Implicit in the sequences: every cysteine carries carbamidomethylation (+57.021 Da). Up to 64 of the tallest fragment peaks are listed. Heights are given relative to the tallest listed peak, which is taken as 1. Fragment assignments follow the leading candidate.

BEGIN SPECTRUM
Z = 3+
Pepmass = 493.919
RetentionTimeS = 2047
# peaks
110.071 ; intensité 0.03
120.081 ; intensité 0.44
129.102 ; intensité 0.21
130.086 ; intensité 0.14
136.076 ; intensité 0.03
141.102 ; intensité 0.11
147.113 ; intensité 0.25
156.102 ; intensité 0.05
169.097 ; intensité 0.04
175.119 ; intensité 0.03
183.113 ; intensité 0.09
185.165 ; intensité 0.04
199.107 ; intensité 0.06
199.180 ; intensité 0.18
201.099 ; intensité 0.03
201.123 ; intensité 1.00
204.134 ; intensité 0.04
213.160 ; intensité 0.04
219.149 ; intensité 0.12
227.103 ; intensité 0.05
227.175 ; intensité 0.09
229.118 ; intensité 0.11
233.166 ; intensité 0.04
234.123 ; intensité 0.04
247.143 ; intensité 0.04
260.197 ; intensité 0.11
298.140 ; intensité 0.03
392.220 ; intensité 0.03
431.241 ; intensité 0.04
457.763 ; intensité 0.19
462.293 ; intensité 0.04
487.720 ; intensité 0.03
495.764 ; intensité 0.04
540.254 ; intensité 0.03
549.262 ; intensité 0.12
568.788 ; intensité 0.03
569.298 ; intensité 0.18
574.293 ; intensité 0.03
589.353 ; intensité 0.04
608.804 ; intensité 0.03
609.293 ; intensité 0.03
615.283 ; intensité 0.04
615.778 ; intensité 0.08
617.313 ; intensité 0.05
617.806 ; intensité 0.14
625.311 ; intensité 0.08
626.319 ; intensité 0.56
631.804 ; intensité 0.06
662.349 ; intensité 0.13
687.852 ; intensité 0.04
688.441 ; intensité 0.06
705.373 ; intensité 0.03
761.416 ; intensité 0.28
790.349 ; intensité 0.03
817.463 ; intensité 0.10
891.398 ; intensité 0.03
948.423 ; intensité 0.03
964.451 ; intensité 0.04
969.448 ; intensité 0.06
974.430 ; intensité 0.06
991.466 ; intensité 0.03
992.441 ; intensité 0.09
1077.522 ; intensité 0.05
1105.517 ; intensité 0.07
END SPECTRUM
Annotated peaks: 147.113 = y1 +K, 260.197 = y2 +L, 462.293 = y4 +TT, 705.373 = y7 +GGE, 431.241 = y8^2 +R, 495.764 = y9^2 +E, 569.298 = y10^2 +F, 626.319 = y11^2 +N, 229.118 = b2 +DL, 129.102 = y1-H2O, 130.086 = y1-NH3, 617.313 = y11-H2O^2, 617.806 = y11-NH3^2, 201.123 = a2, 120.081 = immonium F
Peptide call: DLNFERGGETTLK 0.99
Monoisotopic mass: 1478.7365 Da; Matched intensity: 52%; Bonds covered: 8 of 12; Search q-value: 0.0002

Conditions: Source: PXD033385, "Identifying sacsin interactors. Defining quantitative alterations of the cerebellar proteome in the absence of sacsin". The study's record names Homo sapiens and Mus musculus. Enzyme used for proteolysis: trypsin. Fragmentation: HCD.